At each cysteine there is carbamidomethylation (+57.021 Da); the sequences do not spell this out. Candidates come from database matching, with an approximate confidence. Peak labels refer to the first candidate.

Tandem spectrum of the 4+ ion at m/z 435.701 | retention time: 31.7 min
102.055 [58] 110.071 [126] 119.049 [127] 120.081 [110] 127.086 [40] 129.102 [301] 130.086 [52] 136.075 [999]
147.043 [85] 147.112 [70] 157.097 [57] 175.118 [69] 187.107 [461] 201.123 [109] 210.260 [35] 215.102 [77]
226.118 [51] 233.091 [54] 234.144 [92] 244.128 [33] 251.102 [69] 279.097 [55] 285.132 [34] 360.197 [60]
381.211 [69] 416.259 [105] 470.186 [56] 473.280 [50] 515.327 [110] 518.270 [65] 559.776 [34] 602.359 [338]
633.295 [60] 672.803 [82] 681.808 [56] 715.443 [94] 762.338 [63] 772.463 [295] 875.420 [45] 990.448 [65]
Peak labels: 102.055 immonium E | 110.071 immonium H | 120.081 immonium F | 129.102 y1-H2O | 130.086 y1-NH3 | 136.075 immonium Y | 147.112 y1 | 187.107 int(DV-CO) | 215.102 int(DV) | 234.144 y2 | 244.128 int(DK) | 251.102 a2 | 279.097 b2 | 285.132 int(HF) | 381.211 y3 | 518.270 y4 | 559.776 y9++ | 633.295 y5 | 672.803 y11-H2O++ | 681.808 y11++ | 762.338 y6 | 875.420 y7 | 990.448 y8
Candidate: YDVEDKDLEDHFSK
Reliability: 99%
Modified residues: none
Formula: C76H110N18O29
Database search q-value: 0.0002
Neutral mass: 1738.775 Da
Peptide ends: one end was not made by the enzyme

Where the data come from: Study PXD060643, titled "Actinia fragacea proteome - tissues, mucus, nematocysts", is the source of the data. The sample originates from Actinia fragacea. The sample: extract: SDT buffer protein extract, trypsin digest. Cleavage enzyme: trypsin. Measurements were performed with Q Exactive HF as the instrument.